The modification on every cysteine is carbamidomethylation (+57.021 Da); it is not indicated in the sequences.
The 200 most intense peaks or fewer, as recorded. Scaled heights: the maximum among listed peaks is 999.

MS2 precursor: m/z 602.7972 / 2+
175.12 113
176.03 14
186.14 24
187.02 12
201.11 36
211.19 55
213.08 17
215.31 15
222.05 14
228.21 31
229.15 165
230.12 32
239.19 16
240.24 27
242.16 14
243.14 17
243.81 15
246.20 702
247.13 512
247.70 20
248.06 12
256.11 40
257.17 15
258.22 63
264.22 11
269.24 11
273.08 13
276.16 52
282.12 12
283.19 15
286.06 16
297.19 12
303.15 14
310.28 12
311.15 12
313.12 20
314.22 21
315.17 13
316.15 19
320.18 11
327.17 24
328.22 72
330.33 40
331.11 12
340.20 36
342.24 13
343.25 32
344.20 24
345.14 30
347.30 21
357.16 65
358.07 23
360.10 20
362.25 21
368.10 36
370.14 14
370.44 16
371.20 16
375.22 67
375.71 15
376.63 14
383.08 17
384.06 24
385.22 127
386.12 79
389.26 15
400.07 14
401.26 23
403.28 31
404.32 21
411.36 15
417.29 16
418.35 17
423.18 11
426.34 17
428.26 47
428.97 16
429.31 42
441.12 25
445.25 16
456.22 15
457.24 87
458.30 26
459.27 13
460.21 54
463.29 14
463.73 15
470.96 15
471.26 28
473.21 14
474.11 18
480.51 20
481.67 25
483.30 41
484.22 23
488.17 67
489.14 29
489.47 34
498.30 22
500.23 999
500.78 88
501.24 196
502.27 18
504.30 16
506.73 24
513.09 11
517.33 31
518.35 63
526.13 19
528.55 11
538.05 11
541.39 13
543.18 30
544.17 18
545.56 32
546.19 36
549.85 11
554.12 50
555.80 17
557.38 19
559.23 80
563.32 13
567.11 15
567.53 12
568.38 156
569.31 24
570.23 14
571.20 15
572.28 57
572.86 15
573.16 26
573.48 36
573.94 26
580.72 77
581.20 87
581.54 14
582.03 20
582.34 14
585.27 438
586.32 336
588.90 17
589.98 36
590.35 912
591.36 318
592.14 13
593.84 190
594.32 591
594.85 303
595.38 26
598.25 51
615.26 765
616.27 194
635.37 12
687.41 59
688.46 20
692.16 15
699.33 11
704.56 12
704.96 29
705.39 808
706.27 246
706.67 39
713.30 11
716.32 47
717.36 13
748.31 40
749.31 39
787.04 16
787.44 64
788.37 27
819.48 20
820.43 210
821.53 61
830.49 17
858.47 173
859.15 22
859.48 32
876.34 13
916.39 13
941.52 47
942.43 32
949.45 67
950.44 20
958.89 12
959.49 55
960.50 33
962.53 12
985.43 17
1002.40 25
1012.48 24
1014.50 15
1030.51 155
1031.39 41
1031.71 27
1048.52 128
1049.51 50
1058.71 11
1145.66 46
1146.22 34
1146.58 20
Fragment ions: 175.12 is y1 | 246.20 is y2 | 347.30 is y3 | 590.35 is y6 | 705.39 is y7 | 820.43 is y8 | 949.45 is y9 | 1048.52 is y10 | 256.11 is b2 | 385.22 is b3 | 500.23 is b4 | 615.26 is b5 | 716.32 is b6 | 787.44 is b7 | 858.47 is b8 | 959.49 is b9 | 1030.51 is b10 | 229.15 is y2-NH3 | 401.26 is y4-NH3 | 471.26 is y5-H2O | 687.41 is y7-H2O | 483.30 is b4-NH3 | 598.25 is b5-NH3 | 941.52 is b9-H2O | 1012.48 is b10-H2O | 357.16 is a3 | 593.84 is p-H2O²⁺ | 591.36 is y6 isotope | 616.27 is b5 isotope | 688.46 is y7-H2O isotope | 706.27 is y7 isotope | 717.36 is b6 isotope | 788.37 is b7 isotope | 821.53 is y8 isotope | 950.44 is y9 isotope | 960.50 is b9 isotope | 1031.39 is b10 isotope | 1049.51 is y10 isotope
First choice: RVEDDTAATAR - high
Modified residues: none
Calculated mass: 1203.5844 Da
Precursor error: -3.8 ppm
Bonds covered: 10 of 10
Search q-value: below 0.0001
Species: Prymnesium parvum

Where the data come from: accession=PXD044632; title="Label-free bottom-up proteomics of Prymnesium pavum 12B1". Sample origin: Prymnesium parvum. Sample details: strain: 12B1; material: lyophilized cell pellet; extract: tryptic peptides (urea/SDS lysate). The digesting enzyme was trypsin. Fragmentation: CID; instrument: Orbitrap Fusion. Low-resolution MS/MS; allow 0.5 m/z on fragment masses.